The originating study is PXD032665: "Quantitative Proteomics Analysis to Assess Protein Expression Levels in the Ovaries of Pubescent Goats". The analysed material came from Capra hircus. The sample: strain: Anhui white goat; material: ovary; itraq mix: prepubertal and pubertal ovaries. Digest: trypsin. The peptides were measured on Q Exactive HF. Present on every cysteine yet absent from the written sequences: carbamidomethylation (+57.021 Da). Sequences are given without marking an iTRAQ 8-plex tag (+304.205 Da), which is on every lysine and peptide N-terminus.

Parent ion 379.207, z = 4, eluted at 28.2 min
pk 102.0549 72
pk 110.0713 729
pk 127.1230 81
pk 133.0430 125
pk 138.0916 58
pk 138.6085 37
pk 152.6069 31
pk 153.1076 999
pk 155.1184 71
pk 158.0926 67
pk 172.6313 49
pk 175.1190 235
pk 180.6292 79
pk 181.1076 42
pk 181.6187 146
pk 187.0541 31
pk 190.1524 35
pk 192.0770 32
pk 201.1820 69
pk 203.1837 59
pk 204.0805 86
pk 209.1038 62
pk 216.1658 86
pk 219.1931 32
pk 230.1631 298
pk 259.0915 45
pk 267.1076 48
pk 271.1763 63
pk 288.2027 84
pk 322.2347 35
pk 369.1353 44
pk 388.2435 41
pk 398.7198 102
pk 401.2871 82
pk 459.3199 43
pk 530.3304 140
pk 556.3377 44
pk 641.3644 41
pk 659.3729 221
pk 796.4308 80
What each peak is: y1 = 175.1190, y2 = 288.2027, y3 = 401.2871, y4 = 530.3304, y5 = 659.3729, y6 = 796.4308, y6^2+ = 398.7198, y1-NH3 = 158.0926, y2-NH3 = 271.1763, y5-H2O = 641.3644, a2 = 459.3199, int. AH-CO = 181.1076, int. AH = 209.1038, int. EE = 259.0915, int. HE = 267.1076, int. CAH = 369.1353, imm. E = 102.0549, imm. H = 110.0713, imm. C(cam) = 133.0430
Possible identities:
1. T(-18.01)VCAHEELLR: very likely, 90%
PTMs: dehydration on T1 | Molecular formula: C58[13C]7H108N19[15N]O19S | Calculated monoisotopic mass: 1512.8026 Da | Order taken from the database: T1-A4